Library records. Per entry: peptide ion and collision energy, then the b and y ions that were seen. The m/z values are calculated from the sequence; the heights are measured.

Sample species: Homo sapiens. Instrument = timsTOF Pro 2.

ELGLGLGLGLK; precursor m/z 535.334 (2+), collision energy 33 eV
317.218 30 y3
430.302 19 y4
487.324 39 y5
600.408 16 y6
657.429 39 y7
770.513 28 y8
827.535 100 y9
940.619 16 y10

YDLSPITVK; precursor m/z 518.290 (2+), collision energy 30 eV
246.181 21 y2
279.098 43 b2
347.229 52 y3
392.182 28 b3
460.313 36 y4
557.366 37 y5
644.398 30 y6
757.482 59 y7
872.509 100 y8

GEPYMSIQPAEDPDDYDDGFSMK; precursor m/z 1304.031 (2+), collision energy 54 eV
278.153 55 y2
284.124 44 b3
447.187 22 b4
512.254 45 y4
569.275 42 y5
578.228 40 b5
665.260 100 b6
778.344 45 b7
799.329 49 y7
906.403 71 b8
1203.535 27 b11
1289.499 26 y11
1404.526 27 y12

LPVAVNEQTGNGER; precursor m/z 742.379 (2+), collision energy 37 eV
310.213 90 b3
381.250 100 b4
475.226 80 y4
480.318 37 b5
532.247 50 y5
594.361 47 b6
633.295 67 y6
723.404 69 b7
761.354 50 y7
890.396 87 y8
1004.439 31 y9
1103.508 58 y10
1174.545 6 y11
1273.613 46 y12

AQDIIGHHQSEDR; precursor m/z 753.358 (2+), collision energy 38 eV
315.130 62 b3
428.214 77 b4
506.221 56 y4
634.279 56 y5
735.378 59 b7
771.338 100 y6
908.397 58 y7
965.418 56 y8
1000.496 34 b9
1078.502 81 y9
1306.613 15 y11
1331.597 65 b12

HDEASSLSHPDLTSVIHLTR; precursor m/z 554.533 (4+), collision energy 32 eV
276.167 51 y2
382.136 48 b3
389.251 24 y3
453.173 36 b4
463.775 62 y8^2
526.310 100 y4
588.749 7 b11^2
627.237 16 b6
639.394 33 y5
645.291 43 b12^2
695.815 8 b13^2
738.462 32 y6
740.321 39 b7
794.944 50 y14^2
825.494 81 y7
827.353 19 b8
838.460 52 y15^2
881.976 51 y16^2
926.542 41 y8
1154.653 8 y10
1251.706 34 y11
1289.576 25 b12